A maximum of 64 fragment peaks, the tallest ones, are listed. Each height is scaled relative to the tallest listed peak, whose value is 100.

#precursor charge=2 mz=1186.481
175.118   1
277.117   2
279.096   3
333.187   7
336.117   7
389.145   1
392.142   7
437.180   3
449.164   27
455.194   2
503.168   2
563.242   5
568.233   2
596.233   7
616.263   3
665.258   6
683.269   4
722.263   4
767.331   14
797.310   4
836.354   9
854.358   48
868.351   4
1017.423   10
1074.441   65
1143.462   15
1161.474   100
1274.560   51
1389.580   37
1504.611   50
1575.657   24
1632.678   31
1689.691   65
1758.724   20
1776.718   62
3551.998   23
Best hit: [Acetyl]-AYDGFSGGADDLSGYSGFDDSAR (prob. 0.99)
Protein: Uncharacterized protein (LOC112288613, A0A2K1JUT6)
Position in protein: 2-24
Protein's organism: Physcomitrium patens
Marked peaks: y1 175.118 | b2 277.117 | YD internal 279.096 | y3 333.187 | YDG internal 336.117 | b3 392.142 | b4 449.164 | y5 563.242 | b5 596.233 | b6-H2O 665.258 | b6 683.269 | y7 767.331 | b8 797.310 | y8-H2O 836.354 | y8 854.358 | b9 868.351 | y9 1017.423 | y10 1074.441 | y11-H2O 1143.462 | y11 1161.474 | y12 1274.560 | y13 1389.580 | y14 1504.611 | y15 1575.657 | y16 1632.678 | y17 1689.691 | y18-H2O 1758.724 | y18 1776.718

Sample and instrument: organism=Physcomitrium patens. The proteins had been digested by trypsin. What were the spectra measured on? LTQ Orbitrap Velos.